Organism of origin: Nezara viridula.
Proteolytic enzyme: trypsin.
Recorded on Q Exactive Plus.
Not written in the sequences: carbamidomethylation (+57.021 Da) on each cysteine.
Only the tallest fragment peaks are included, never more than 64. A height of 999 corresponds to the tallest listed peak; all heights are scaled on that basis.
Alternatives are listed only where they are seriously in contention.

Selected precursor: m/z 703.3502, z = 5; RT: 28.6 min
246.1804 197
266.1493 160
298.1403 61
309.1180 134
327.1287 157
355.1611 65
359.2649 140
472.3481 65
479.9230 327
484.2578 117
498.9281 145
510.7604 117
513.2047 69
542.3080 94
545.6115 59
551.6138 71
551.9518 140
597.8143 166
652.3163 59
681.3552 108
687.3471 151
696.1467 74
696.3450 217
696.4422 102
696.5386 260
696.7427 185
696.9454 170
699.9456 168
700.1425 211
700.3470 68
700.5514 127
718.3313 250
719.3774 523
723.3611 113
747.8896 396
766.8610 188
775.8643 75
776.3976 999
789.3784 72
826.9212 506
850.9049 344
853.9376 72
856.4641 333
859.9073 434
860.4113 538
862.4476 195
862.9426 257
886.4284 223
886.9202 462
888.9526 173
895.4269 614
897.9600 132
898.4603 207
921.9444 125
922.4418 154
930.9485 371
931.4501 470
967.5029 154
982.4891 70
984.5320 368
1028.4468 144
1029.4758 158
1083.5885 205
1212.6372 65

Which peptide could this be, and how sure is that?
ESQWERPDKPAEPPAAATGGPEQVQCSHLLVK
How sure: near certain

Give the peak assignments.
y2 (246.1804), internal-PPA (266.1493), internal-PAE (298.1403), b3-H2O (327.1287), internal-PEQ (355.1611), y3 (359.2649), y4 (472.3481), y12^3 (479.9230), y8-NH3^2 (484.2578), y13^3 (498.9281), b4-H2O (513.2047), y9^2 (542.3080), y15^3 (551.6138), y15^3+i (551.9518), y10-NH3^2 (597.8143), y20^3 (687.3471), y6 (696.4422), precursor-NH3^5 (699.9456), precursor-NH3^5+i (700.1425), precursor-NH3^5+2i (700.3470), precursor-NH3^5+3i (700.5514), b12-H2O^2 (718.3313), y12^2 (719.3774), y13^2 (747.8896), b13-H2O^2 (766.8610), b13^2 (775.8643), y14^2 (776.3976), y15^2 (826.9212), b15-H2O^2 (850.9049), y16-NH3^2 (853.9376), y7 (856.4641), b15^2 (859.9073), b15^2+i (860.4113), y16^2 (862.4476), y16^2+i (862.9426), b25^3 (886.4284), b16-NH3^2 (886.9202), y17-H2O^2 (888.9526), b16^2 (895.4269), y17^2 (897.9600), y17^2+i (898.4603), b17-H2O^2 (921.9444), b17-NH3^2 (922.4418), b17^2 (930.9485), b17^2+i (931.4501), y8-NH3 (967.5029), y8 (984.5320), b8 (1028.4468), b20-H2O^2 (1029.4758), y9 (1083.5885)

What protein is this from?
Peptidyl-prolyl cis-trans isomerase (NEZAVI_LOCUS6909, A0A9P0MNH5), residues 38 to 69.

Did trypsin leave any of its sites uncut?
Zero.

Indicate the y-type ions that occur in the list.
y2, y3, y4, y6, y7, y8, y9, y12, y13, y14, y15, y16, y17 and y20.

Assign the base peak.
At m/z 776.3976 the ion is y14^2, which denotes the last 14 residues (GGPEQVQCSHLLVK), charge 2+.